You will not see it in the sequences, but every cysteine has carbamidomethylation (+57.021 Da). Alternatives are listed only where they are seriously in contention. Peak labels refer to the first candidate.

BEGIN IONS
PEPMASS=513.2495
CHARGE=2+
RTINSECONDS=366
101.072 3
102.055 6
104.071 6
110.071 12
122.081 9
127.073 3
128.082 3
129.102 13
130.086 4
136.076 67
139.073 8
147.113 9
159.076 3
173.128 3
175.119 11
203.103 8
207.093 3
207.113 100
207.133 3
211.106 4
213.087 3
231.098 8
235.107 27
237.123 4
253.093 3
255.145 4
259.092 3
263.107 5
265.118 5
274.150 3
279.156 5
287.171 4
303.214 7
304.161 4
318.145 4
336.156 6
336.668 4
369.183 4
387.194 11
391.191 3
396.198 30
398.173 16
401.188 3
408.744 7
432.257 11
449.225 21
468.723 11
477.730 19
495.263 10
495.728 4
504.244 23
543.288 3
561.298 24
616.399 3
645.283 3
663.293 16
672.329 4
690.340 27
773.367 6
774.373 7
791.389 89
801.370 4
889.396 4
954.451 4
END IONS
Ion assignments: 147.113 = y1 +K, 303.214 = y2 +R, 432.257 = y3 +E, 561.298 = y4 +E, 690.340 = y5 +E, 791.389 = y6 +T, 396.198 = y6 2+, 954.451 = y7 +Y, 477.730 = y7 2+, 235.107 = b2 +AY, 336.156 = b3 +T, 129.102 = y1-H2O, 130.086 = y1-NH3, 543.288 = y4-H2O, 672.329 = y5-H2O, 336.668 = y5-H2O 2+, 387.194 = y6-H2O 2+, 468.723 = y7-H2O 2+, 318.145 = b3-H2O, 207.113 = a2, 504.244 = precursor-H2O 2+, 203.103 = TE-CO internal, 213.087 = TE-H2O internal, 231.098 = TE internal, 237.123 = YT-CO internal, 259.092 = EE internal, 265.118 = YT internal, 102.055 = imm. E, 136.076 = imm. Y
Suggested sequence: AYTEEERK
Match probability: 99%
PTMs: none; Theoretical neutral mass: 1024.4825 Da; Precursor mass error: +1.9 ppm; Explained intensity: 72%; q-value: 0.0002; Source protein: Protein translocase subunit SecA (Mp_5g09750, A0AAF6BGP6); Residues: 717-724; Precursor neutral mass: 1024.484 Da

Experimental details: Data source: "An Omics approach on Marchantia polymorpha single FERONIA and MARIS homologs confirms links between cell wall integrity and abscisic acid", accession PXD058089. Species sampled: Marchantia polymorpha. Sample details: run type: fraction series; material: thallus with rhizoids; pooled conditions: Tak-1, Tak-2, Mpfer-1, Mpmri-1; extract: strong cation exchange fractionation; fraction: SCX fraction 6. Enzyme used for proteolysis: trypsin. Spectra were recorded on Q Exactive Plus using HCD fragmentation.